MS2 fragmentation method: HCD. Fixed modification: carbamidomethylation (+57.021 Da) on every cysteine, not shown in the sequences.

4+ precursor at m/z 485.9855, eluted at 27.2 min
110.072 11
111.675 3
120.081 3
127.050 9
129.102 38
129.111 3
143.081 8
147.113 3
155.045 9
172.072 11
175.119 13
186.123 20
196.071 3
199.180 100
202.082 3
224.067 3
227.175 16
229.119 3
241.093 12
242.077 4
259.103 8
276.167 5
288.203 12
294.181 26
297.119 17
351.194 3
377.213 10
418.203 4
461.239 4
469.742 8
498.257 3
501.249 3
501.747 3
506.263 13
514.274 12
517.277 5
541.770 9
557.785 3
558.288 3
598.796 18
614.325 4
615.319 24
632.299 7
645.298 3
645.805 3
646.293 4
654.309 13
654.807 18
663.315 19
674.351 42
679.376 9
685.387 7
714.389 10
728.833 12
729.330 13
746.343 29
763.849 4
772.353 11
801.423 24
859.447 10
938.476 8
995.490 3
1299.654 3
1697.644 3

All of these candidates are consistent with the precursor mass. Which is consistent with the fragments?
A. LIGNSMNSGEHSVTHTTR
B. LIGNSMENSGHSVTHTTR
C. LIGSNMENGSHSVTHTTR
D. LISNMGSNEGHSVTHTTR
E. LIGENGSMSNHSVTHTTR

Result: B, LIGNSMENSGHSVTHTTR. Matched b and y fragment ions: 13 for A, 17 for B, 14 for C, 13 for D and 10 for E.

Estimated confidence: 0.99
Interpreted peaks: 199.180: a(2), 801.423: y(7), 615.319: y(5), 663.315: y(12)(2+), 598.796: y(11)(2+), 654.807: b(13)-H2O(2+), 227.175: b(2), 654.309: y(12)-H2O(2+), 175.119: y(1), 729.330: y(13)(2+) iso1, 514.274: y(4), 241.093: int(GNS-H2O), 728.833: y(13)(2+), 772.353: y(14)(2+), 172.072: int(GN), 110.072: imm(H), 377.213: y(3), 714.389: y(6), 541.770: y(10)(2+), 259.103: int(GNS), 469.742: y(8)(2+), 938.476: y(8), 276.167: y(2), 202.082: int(NS), 498.257: y(9)(2+), 995.490: y(9)